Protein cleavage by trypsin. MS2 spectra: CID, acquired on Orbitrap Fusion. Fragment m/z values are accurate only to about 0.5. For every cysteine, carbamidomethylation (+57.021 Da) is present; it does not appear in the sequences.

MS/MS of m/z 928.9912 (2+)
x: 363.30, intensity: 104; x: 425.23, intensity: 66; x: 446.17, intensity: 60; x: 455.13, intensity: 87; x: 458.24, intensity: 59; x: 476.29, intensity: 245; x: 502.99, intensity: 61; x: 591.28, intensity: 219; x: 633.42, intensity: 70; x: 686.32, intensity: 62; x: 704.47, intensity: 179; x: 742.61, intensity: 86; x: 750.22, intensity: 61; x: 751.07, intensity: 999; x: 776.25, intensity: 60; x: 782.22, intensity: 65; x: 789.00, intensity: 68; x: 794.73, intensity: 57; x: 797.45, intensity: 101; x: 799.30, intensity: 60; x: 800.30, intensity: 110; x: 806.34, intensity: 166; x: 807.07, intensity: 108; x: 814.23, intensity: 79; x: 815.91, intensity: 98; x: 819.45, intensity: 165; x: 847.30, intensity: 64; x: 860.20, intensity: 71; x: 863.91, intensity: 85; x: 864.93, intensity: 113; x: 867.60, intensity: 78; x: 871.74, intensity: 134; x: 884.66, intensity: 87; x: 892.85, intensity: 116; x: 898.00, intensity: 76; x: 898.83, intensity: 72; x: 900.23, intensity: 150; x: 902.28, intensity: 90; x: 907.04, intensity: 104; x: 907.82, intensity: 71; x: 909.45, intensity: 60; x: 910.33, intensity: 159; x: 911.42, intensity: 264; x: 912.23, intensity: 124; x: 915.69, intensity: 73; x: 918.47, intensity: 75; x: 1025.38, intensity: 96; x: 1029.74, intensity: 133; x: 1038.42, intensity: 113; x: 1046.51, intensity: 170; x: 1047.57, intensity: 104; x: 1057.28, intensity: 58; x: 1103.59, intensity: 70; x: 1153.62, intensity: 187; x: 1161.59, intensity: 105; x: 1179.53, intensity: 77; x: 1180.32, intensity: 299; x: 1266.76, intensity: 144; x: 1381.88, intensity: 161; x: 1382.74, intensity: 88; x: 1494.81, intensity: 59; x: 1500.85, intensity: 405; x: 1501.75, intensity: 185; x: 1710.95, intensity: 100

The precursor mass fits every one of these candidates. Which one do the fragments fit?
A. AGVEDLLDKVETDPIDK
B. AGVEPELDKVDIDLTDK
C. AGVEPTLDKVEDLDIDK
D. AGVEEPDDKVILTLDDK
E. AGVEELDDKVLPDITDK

B, that is, AGVEPELDKVDIDLTDK. Compare the matched b and y ions: 6 for A, 19 for B, 7 for C, 11 for D and 14 for E.

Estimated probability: 99%
Interpreted peaks: 363.30 is y3 +TDK, 476.29 is y4 +L, 591.28 is y5 +D, 704.47 is y6 +I, 819.45 is y7 +D, 918.47 is y8 +V, 1046.51 is y9 +K, 1161.59 is y10 +D, 1500.85 is y13 +PEL, 751.07 is y13++, 815.91 is y14++ +E, 864.93 is y15++ +V, 1038.42 is b10, 1153.62 is b11 +D, 1266.76 is b12 +I, 1381.88 is b13 +D, 1494.81 is b14 +L, 1710.95 is b16 +TD, 458.24 is y4-H2O, 686.32 is y6-H2O, 884.66 is y16-H2O++, 1047.57 is y9 M+1, 1382.74 is b13 M+1, 1501.75 is y13 M+1